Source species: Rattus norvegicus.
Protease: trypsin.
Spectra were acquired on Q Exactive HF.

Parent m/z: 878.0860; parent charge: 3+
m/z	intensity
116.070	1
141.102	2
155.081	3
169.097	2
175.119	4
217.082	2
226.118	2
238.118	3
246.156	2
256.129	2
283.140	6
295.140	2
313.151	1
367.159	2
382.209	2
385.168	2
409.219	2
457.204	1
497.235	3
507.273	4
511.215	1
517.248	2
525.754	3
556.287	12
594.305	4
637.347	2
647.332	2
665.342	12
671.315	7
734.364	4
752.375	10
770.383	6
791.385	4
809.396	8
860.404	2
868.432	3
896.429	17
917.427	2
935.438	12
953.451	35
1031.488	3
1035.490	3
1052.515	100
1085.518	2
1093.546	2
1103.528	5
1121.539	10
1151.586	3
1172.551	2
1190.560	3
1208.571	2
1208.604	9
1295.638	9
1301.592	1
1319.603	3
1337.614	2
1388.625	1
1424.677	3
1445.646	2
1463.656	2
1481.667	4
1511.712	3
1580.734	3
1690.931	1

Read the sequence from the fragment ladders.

With m/z 878.0860 and charge 3+, the precursor has a neutral mass of 2631.236 Da.

Reading from the C-terminal end, the y series starts at water plus a proton (19.018):
y1 175.119: +156.101 = R
y2 246.156: +71.037 = A
y3 409.219: +163.063 = Y
y4 556.287: +147.068 = F
y5 671.315: +115.028 = D
y6 770.383: +99.068 = V
y ion 1052.515: +282.132 = residues left unassigned
y ion 1151.586: +99.071 = V
y ion 1208.604: +57.018 = G
y ion 1295.638: +87.034 = S
y ion 1424.677: +129.039 = E
y ion 1511.712: +87.035 = S
Remaining mass between the last y ion and MH+: 1120.53 = residues left unassigned

From the N-terminus, the b series, with one proton (1.007) as its origin:
b2 507.273: +506.266 = possibly A + M, or D + S, after taking off the terminal +304.21 (order not shown)
b3 594.305: +87.032 = S
b4 665.342: +71.037 = A
b5 752.375: +87.033 = S
b6 809.396: +57.021 = G
b7 896.429: +87.033 = S
b8 953.451: +57.022 = G
b10 1121.539: +168.088 = possibly A + P (order not shown)
b11 1208.571: +87.032 = S
b12 1337.614: +129.043 = E
b14 1481.667: +144.053 = possibly G + S (order not shown)
b15 1580.734: +99.067 = V

Result: (506.266 Da)SASGSG(168.088 Da)SESGV(282.132 Da)VDFYAR, incomplete where a mass is shown.

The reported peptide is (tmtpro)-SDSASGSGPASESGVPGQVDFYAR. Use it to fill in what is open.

(tmtpro)-SD accounts for the 506.266 gap (calc. 506.266).
PA accounts for the 168.088 gap (calc. 168.090).
PGQ accounts for the 282.132 gap (calc. 282.133).
Calculated mass 2631.237 Da; observed 2631.236 Da.

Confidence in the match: confident, 99%
Annotated peaks:
- internal-PA-28, 141.102
- internal-GP, 155.081
- internal-PA, 169.097
- y1, 175.119
- internal-SE, 217.082
- internal-GPA, 226.118
- internal-PAS-18, 238.118
- y2, 246.156
- internal-PAS, 256.129
- internal-PGQ, 283.140
- internal-SGPA, 313.151
- internal-VPGQ, 382.209
- y3, 409.219
- internal-PGQVD, 497.235
- b2, 507.273
- y4, 556.287
- b3, 594.305
- a4, 637.347
- b4-18, 647.332
- b4, 665.342
- y5, 671.315
- b5-18, 734.364
- b5, 752.375
- y6, 770.383
- b6-18, 791.385
- b6, 809.396
- y17-17^2, 860.404
- a7, 868.432
- b7, 896.429
- b8-18, 935.438
- b8, 953.451
- y9-17, 1035.490
- y9, 1052.515
- a10, 1093.546
- b10-18, 1103.528
- b10, 1121.539
- y10, 1151.586
- b11-18, 1190.560
- b11, 1208.571
- y11, 1208.604
- y12, 1295.638
- b12-18, 1319.603
- b12, 1337.614
- y13, 1424.677
- b14-18, 1463.656
- b14, 1481.667
- y14, 1511.712
- b15, 1580.734